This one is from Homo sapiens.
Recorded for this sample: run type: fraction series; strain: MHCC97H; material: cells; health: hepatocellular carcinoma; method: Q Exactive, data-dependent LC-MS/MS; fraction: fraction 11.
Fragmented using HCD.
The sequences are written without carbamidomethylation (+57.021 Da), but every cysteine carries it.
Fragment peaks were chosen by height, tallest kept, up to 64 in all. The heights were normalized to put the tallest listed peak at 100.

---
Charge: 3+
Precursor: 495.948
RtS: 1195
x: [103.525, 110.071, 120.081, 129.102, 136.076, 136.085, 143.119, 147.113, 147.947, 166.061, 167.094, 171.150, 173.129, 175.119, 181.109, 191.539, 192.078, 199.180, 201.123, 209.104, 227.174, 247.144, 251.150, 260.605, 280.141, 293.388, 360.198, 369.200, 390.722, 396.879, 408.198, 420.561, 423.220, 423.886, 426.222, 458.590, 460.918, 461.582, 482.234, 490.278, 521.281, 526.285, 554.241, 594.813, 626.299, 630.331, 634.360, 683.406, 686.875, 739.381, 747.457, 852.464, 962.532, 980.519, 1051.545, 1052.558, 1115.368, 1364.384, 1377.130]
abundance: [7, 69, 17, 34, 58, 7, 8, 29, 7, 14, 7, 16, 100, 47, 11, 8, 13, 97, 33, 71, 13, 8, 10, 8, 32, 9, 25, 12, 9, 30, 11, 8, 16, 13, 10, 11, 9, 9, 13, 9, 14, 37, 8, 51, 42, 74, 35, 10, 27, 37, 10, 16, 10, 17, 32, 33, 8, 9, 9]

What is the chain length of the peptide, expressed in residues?
Residues: 13.

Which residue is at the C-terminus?
Glycine, symbol G.

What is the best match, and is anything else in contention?
IIAHAQLLEQHRG
ID confidence: 99%

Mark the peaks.
110.071 (immonium H); 181.109 (internal AH-CO); 199.180 (a2+); 209.104 (internal AH); 227.174 (b2+); 280.141 (internal AHA); 369.200 (y3+); 396.879 (y10+++); 408.198 (internal AHAQ); 490.278 (precursor-NH3+++); 526.285 (y9++); 594.813 (y10++); 626.299 (y5+); 630.331 (y11++); 634.360 (b6+); 686.875 (y12++); 739.381 (y6+); 747.457 (b7+); 852.464 (y7+); 980.519 (y8+); 1051.545 (y9+)